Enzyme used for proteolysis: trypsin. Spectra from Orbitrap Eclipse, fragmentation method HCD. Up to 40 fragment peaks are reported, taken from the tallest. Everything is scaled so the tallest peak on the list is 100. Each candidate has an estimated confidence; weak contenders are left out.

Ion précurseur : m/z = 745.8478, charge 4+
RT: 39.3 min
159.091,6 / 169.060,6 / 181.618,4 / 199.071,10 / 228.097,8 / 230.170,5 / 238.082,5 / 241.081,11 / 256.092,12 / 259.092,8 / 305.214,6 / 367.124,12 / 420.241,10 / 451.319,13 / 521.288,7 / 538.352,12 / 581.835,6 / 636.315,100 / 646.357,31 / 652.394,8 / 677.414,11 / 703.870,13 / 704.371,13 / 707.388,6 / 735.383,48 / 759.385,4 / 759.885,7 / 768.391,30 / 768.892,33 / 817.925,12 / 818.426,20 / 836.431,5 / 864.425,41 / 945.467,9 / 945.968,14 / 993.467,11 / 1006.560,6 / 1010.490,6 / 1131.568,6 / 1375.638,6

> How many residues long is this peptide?
Length: 20 residues.

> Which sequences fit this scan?
(+304.21)-DTDVEEGS(+79.97)EVEDERPAWNSK(+304.21), 99%

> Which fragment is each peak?
451.319,y(1)+
538.352,y(2)+
652.394,y(3)+
1006.560,y(6)+
581.835,y(7)++
646.357,y(8)++
703.870,y(9)++
768.391,y(10)++
817.925,y(11)++
420.241,b(1)+
521.288,b(2)+
636.315,b(3)+
735.383,b(4)+
864.425,b(5)+
993.467,b(6)+
759.385,y(10)-H2O++
759.885,y(10)-NH3++
945.467,y(14)-H3PO4++
707.388,a(4)+
836.431,a(5)+
241.081,EE-H2O internal
259.092,EE internal
159.091,immonium W
305.214,whole tag
704.371,y(9)++ isotope
768.892,y(10)++ isotope
818.426,y(11)++ isotope
945.968,y(14)-H3PO4++ isotope

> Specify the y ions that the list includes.
y1, y2, y3, y6, y7, y8, y9, y10 and y11.

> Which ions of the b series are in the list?
b1, b2, b3, b4, b5 and b6.

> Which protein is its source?
Sodium-dependent neutral amino acid transporter B(0)AT2 (SLC6A15, Q9H2J7), residues 48 to 67.

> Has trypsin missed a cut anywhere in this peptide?
Missed sites: 0.